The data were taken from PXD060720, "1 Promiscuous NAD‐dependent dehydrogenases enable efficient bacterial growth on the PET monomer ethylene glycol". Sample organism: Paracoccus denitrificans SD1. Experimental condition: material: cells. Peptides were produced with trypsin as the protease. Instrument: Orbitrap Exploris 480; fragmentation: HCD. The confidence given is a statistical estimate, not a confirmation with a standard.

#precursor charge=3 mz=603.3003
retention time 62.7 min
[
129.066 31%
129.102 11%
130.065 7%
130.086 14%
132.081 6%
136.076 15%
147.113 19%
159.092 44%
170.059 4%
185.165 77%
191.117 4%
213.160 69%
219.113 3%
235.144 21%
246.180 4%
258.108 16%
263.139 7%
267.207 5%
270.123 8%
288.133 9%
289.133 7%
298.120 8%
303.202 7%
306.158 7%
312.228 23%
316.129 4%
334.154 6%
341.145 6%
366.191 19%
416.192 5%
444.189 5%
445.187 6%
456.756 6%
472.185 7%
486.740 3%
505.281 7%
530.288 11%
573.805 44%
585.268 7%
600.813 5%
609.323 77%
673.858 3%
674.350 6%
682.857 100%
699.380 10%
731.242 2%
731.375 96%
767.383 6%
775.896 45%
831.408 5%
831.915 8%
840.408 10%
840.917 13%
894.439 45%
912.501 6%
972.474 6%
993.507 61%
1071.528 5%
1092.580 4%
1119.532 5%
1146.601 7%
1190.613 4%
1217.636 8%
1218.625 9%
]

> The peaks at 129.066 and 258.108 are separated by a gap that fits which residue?
The two peaks differ by 129.042; this matches glutamate (E), residue mass 129.043.

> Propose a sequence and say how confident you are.
1) GAEWFASFGRPNNAGVK	firm, 99%

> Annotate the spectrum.
m/z 682.857: y13++
m/z 609.323: y12++
m/z 775.896: y14++
m/z 573.805: y11++
m/z 159.092: imm(W)
m/z 129.066: b2
m/z 147.113: y1
m/z 258.108: b3
m/z 130.086: y1-NH3
m/z 129.102: y1-H2O
m/z 530.288: y10++
m/z 699.380: y7
m/z 288.133: int(EW-CO)
m/z 1217.636: y12
m/z 298.120: int(EW-H2O)
m/z 303.202: y3
m/z 306.158: int(WF-CO)
m/z 1146.601: y11
m/z 334.154: int(WF)
m/z 674.350: y13-NH3++
m/z 912.501: y9
m/z 456.756: y9++
m/z 767.383: y14-NH3++
m/z 444.189: b4
m/z 600.813: y12-NH3++
m/z 416.192: a4
m/z 191.117: int(FA-CO)
m/z 316.129: int(EW)
m/z 246.180: y2
m/z 219.113: int(FA)
m/z 673.858: y13-H2O++
Likely co-fragmented peptide: LVVYPENMLK/2 at m/z 603.33, with b2 213.160, b3 312.228, y4 505.281, y6 731.375, y7 894.439, y8 993.507, y9 1092.580